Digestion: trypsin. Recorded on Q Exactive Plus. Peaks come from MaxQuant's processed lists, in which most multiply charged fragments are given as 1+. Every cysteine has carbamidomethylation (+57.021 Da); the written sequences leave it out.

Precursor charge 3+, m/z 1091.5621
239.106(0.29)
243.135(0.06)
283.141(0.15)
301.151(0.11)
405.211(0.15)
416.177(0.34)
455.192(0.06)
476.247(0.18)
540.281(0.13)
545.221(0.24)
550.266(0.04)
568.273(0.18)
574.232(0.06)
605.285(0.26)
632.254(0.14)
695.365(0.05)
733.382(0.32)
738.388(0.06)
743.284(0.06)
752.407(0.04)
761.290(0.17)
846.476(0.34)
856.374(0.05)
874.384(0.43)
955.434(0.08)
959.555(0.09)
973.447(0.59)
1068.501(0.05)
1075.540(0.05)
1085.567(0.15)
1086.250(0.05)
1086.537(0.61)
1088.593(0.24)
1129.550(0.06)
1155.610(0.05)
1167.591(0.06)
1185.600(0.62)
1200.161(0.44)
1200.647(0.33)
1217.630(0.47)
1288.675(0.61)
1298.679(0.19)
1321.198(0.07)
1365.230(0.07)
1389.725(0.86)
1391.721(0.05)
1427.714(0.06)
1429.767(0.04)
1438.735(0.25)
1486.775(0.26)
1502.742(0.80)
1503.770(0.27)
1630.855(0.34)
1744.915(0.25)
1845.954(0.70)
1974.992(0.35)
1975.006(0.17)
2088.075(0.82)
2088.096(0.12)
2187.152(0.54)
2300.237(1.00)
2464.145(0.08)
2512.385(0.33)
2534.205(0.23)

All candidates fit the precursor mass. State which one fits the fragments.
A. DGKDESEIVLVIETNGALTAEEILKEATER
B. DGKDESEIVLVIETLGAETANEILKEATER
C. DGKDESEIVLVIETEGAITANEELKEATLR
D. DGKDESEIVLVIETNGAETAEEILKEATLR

Choice A, DGKDESEIVLVIETNGALTAEEILKEATER.

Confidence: very strong
Ion assignments: y21 at 2300.237; y12 at 1389.725; y19 at 2088.075; y17 at 1845.954; b11 at 1185.600; b10 at 1086.537; y11 at 1288.675; b9 at 973.447; y20 at 2187.152; y10 at 1217.630; y22(2+) at 1200.161; b8 at 874.384; y18 at 1974.992; b4 at 416.177; y15 at 1630.855; y7 at 846.476; y23 at 2512.385; y6 at 733.382; y27(2+) at 1486.775; y5 at 605.285; y16 at 1744.915; b5 at 545.221; y9 at 1088.593; b12 at 1298.679; y4 at 476.247; b7 at 761.290; b3-18 at 283.141; y3 at 405.211; precursor-18(3+) at 1085.567; b6 at 632.254; b3 at 301.151; y8 at 959.555; b9-18 at 955.434; y24(2+) at 1321.198; b7-18 at 743.284; int. EI at 243.135; b11-18 at 1167.591; b13 at 1427.714; b10-18 at 1068.501; y12(2+) at 695.365; b8-18 at 856.374